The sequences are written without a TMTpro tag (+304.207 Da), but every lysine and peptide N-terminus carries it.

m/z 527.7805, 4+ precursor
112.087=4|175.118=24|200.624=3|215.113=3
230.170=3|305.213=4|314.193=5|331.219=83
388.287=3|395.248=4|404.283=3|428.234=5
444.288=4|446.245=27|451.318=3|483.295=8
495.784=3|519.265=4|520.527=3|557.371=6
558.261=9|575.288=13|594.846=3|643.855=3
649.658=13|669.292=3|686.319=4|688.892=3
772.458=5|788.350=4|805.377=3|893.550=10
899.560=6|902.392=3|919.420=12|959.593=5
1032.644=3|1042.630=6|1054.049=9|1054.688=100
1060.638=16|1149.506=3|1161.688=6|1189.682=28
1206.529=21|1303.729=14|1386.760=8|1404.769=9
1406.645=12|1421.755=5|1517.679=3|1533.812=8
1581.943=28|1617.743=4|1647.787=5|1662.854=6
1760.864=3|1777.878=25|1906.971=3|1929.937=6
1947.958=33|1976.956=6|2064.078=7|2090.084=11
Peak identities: 112.09 immonium R-NH3, 175.12 y1, 215.11 y3-NH3^2, 305.21 intact tag, 314.19 y2-NH3, 331.22 y2, 395.25 b4^2, 428.23 y3-H2O, 446.25 y3, 557.37 b2-NH3, 558.26 y4-NH3, 575.29 y4, 643.86 b9-NH3^2, 686.32 y5-H2O, 772.46 b4-NH3, 788.35 y6-NH3, 805.38 y6, 902.39 y7-NH3, 919.42 y7, 959.59 b6, 1032.64 a7, 1042.63 b7-H2O, 1060.64 b7, 1149.51 y9, 1161.69 a8, 1189.68 b8, 1206.53 y10, 1303.73 b9, 1386.76 b10-H2O, 1404.77 b10, 1406.65 y12, 1517.68 y13-NH3, 1533.81 b11, 1647.79 y14, 1662.85 b12, 1760.86 b13-NH3, 1777.88 b13
Suggested sequence: RLQSIGTENTEEN(+0.98)RR
Confidence: almost certain
Other contenders: none found
Elemental formula: C79[13C]7H147N27[15N]2O32
Precursor mass error: -0.6 ppm
Share of listed intensity explained: 58%
Cleavages seen: 13 of 14
Neutral mass: 2107.093 Da
Order not fixed by the main ion series: L2-Q3

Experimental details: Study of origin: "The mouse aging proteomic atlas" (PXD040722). This one is from Mus musculus. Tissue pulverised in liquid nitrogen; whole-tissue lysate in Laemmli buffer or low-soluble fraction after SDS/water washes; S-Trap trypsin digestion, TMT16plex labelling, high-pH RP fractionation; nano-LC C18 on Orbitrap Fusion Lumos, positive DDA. Digestion of the proteins employed trypsin. Data were collected on Orbitrap Fusion Lumos.